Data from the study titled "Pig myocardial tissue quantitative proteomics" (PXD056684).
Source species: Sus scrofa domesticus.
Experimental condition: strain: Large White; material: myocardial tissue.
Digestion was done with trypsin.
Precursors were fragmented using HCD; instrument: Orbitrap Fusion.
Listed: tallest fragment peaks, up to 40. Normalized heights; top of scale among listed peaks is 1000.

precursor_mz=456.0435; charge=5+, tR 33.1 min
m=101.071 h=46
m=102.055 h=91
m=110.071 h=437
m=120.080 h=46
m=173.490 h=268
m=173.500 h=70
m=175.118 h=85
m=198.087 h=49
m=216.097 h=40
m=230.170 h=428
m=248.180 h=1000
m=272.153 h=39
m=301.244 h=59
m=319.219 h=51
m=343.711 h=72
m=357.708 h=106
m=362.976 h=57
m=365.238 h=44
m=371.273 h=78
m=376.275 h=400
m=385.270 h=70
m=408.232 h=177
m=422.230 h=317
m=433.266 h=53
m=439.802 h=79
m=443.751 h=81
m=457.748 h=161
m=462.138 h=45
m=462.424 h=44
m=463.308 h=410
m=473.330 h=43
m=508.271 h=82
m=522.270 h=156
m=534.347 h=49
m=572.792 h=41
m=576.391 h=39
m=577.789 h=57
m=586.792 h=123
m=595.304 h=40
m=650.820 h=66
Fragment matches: 230.170 cleaved tag, 463.308 y2, 376.275 y1, 422.230 b5(2+), 457.748 b6(2+), 522.270 b7(2+), 586.792 b8(2+), 357.708 b4(2+), 102.055 Imm-E, 650.820 b9(2+), 577.789 b8-18(2+), 101.071 Imm-Q, 576.391 y3
Candidates, best first: {"(+229.16)-RQAEEAEEQANTNLSK(+229.16)": 0.99}
Modifications: a TMT 6/10/11-plex tag on the N-terminus and a TMT 6/10/11-plex tag on K16
Chemical formula: C88[13C]8H160N26[15N]2O35
Theoretical neutral mass: 2275.1810 Da
Matched intensity: 43%
Bond coverage: 9 of 15